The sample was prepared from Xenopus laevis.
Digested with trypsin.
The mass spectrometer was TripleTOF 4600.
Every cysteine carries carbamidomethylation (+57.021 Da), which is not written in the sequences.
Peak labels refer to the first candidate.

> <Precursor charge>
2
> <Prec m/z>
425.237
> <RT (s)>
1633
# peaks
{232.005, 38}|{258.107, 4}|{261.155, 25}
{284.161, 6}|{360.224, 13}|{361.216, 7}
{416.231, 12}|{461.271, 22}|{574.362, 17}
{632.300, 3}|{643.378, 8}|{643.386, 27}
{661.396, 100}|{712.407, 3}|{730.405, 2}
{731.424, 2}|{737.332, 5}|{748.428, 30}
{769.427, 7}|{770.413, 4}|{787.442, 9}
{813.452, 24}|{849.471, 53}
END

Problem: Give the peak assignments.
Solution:
m/z 261.16: y3
m/z 360.22: y4
m/z 461.27: y5
m/z 574.36: y6
m/z 661.40: y7
m/z 748.43: y8
m/z 643.38: y7-H2O
m/z 730.41: y8-H2O
m/z 258.11: b3-H2O
m/z 416.23: precursor-H2O^2+
m/z 849.47: precursor

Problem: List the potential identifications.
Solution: TSSLTVGGK
How sure: 99%

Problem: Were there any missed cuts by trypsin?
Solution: No.

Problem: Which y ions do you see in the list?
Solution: y3, y4, y5, y6, y7 and y8.

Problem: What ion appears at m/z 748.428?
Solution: m/z 748.428 is y8: the last 8 residues (SSLTVGGK), charge 1+.

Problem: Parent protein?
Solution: Large ribosomal subunit protein uL3m (XELAEV_18033187mg, A0A974CJ54), residues 138 to 146 (other genes whose proteins hold it: 1).